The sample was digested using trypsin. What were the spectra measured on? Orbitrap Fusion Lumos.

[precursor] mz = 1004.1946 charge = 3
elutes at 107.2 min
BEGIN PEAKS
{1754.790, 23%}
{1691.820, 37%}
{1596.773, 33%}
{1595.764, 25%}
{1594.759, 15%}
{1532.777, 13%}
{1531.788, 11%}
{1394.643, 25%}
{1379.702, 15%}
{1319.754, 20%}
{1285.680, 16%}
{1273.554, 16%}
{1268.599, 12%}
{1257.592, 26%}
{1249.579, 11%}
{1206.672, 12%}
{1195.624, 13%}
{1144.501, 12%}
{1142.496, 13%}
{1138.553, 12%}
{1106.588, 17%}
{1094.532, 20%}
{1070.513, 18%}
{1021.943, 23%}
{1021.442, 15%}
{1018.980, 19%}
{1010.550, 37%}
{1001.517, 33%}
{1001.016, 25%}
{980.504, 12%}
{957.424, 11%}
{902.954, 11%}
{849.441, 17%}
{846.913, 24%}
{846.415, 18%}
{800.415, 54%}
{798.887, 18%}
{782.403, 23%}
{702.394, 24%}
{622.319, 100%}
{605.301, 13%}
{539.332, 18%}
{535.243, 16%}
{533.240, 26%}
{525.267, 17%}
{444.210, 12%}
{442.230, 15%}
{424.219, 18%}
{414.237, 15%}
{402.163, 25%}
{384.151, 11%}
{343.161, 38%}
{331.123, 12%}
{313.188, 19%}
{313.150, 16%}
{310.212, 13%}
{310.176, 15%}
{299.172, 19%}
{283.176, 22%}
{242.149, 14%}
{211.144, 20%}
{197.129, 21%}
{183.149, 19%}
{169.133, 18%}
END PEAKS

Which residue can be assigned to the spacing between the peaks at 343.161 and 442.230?
The observed gap, 99.069, agrees with the residue mass of valine (V), 99.068.

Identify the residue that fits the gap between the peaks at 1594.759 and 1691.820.
A residue mass of 97.053, that of proline (P), matches the observed gap of 97.061.

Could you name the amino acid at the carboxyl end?
It is lysine (K).

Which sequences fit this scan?
AGVDVTKEPIPVLPTVHYNMGGIPTNYK, probability 0.99

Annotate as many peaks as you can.
y2 310.176
y3 424.219
y4 525.267
y5 622.319
y8 849.441
y10 1094.532
y11 1257.592
y12 1394.643
y14 1594.759
y15 1691.820
y15++ 846.415
y16++ 902.954
y18++ 1001.016
b4 343.161
b5 442.230
b8 800.415
b10 1010.550
b12 1206.672
b13 1319.754
b8-H2O 782.403
b25-NH3++ 1285.680
a5 414.237
int. PV-CO 169.133
int. PI-CO 183.149
int. PV 197.129
int. PI 211.144
int. IPV 310.212
int. PTN 313.150
y15++ iso1 846.913
y18++ iso1 1001.517
y14 iso1 1595.764
y14 iso2 1596.773

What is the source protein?
Succinate dehydrogenase [ubiquinone] flavoprotein subunit, mitochondrial (SDHA, P31040), residues 391 to 418.

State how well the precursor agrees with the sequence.
Calculation gives m/z 1004.1951, hence an error of -0.5 ppm.